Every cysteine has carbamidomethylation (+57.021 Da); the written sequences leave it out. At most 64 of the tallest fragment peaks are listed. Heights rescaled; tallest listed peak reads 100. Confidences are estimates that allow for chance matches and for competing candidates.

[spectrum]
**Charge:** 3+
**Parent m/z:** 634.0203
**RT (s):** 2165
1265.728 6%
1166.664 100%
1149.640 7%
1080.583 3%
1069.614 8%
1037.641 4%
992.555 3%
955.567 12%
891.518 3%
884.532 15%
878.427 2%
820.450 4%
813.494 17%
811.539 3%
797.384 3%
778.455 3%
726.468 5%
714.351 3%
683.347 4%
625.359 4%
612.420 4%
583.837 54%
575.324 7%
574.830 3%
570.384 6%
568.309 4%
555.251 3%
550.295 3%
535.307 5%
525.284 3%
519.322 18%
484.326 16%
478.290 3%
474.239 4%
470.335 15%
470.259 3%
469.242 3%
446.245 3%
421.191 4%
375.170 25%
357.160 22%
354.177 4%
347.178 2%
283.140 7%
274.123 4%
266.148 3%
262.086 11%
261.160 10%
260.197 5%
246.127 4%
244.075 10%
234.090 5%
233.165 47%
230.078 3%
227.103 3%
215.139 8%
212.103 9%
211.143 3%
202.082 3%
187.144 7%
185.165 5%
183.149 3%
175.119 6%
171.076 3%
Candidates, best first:
- FICTLVPNAASNKPLVR	very high, 99%
Matched intensity: 80%
Taxon: Saccharomyces cerevisiae
Identified fragments: y1 175.119, PL-CO internal 183.149, TL-CO internal 187.144, SN internal 202.082, PL internal 211.143, PN internal 212.103, TL internal 215.139, a2 233.165, CT-CO internal 234.090, CT-H2O internal 244.075, IC-CO internal 246.127, b2 261.160, CT internal 262.086, IC internal 274.123, PNA internal 283.140, PNAA internal 354.177, ICT-H2O internal 357.160, ICT internal 375.170, b3 421.191, CTLV internal 474.239, y9++ 478.290, y4 484.326, y10++ 535.307, PNAASN internal 555.251, y11-H2O++ 574.830, y11-NH3++ 575.324, y11++ 583.837, y5 612.420, y6 726.468, y7 813.494, y15++ 820.450, y8 884.532, y9 955.567, y10 1069.614, y11-NH3 1149.640, y11 1166.664, y12 1265.728

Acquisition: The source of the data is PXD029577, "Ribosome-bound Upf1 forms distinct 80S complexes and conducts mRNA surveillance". Source species: Saccharomyces cerevisiae. Conditions of this sample: method: Orbitrap Fusion Lumos, C-terminal FLAG tag dataset. Protease used: trypsin.